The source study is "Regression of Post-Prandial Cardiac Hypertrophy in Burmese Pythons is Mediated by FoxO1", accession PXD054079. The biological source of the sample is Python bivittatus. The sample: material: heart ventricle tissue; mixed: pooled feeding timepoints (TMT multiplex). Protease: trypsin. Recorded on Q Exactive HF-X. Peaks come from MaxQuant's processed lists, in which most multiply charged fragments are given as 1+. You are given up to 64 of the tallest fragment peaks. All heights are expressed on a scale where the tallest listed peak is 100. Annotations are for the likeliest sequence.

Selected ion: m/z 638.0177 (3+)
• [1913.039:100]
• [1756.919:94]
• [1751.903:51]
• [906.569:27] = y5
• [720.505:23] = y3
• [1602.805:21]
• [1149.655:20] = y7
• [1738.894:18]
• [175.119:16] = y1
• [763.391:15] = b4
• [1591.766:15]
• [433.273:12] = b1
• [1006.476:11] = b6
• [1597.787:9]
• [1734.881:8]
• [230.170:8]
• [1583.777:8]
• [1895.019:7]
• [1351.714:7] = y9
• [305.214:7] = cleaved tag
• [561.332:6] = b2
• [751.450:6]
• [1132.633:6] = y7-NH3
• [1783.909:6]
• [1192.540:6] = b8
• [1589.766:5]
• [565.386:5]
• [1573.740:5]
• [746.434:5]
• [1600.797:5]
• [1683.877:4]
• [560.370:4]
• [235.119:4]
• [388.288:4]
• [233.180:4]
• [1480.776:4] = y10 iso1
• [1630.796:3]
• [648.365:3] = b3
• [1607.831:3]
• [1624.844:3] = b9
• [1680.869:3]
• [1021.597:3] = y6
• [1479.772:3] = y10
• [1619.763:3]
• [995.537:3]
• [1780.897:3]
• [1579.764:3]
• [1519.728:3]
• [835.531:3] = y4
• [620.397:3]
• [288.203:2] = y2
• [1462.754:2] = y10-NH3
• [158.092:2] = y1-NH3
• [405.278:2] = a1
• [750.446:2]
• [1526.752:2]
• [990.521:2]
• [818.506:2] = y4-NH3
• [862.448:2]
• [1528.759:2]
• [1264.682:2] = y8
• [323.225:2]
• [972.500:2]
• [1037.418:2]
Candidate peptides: {"[+304.2071]-QQSDQDADK[+304.2071]LR": "99%"}
Theoretical neutral mass: 1911.0307 Da
Cleavages seen: 10 of 10
Species: Python bivittatus
Measured neutral mass: 1911.031 Da
Order not fixed by the main ion series: none